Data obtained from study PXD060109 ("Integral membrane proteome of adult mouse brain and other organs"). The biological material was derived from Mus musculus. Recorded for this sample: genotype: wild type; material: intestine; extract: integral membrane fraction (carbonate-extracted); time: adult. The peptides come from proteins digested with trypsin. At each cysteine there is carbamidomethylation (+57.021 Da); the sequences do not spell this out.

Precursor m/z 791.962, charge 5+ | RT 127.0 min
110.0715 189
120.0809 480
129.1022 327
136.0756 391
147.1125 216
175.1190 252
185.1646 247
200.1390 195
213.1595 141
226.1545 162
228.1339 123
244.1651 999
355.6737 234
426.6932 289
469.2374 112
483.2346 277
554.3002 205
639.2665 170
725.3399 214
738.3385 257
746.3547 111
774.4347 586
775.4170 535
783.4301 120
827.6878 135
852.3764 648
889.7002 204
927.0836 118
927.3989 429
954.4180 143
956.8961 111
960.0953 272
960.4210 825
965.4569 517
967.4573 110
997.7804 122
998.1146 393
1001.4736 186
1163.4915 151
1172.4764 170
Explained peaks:
y1: 147.11
y2: 244.17
y4: 554.30
y24+++: 960.10
y25+++: 997.78
b2: 228.13
b5: 639.27
b6: 738.34
b7: 852.38
b7++: 426.69
b8: 965.46
b8++: 483.23
y1-H2O: 129.10
y2-H2O: 226.15
a2: 200.14
internal IV-CO: 185.16
internal IV: 213.16
immonium H: 110.07
immonium F: 120.08
immonium Y: 136.08
y25+++ 13C: 998.11
Likeliest peptide: NLHNCVNIIVLADHGMDQTSCDRVEYMTDYFPK
Posterior probability: 90%
Other candidates: none
Formula: C169H259N47O55S4; Monoisotopic mass: 3954.7798 Da; Intensity explained: 58%; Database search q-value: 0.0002; Taxon: Mus musculus; Precursor neutral mass: 3954.774 Da; Stretches of unproven order: N1-L2, H3-C5, V10-D29, Y30-F31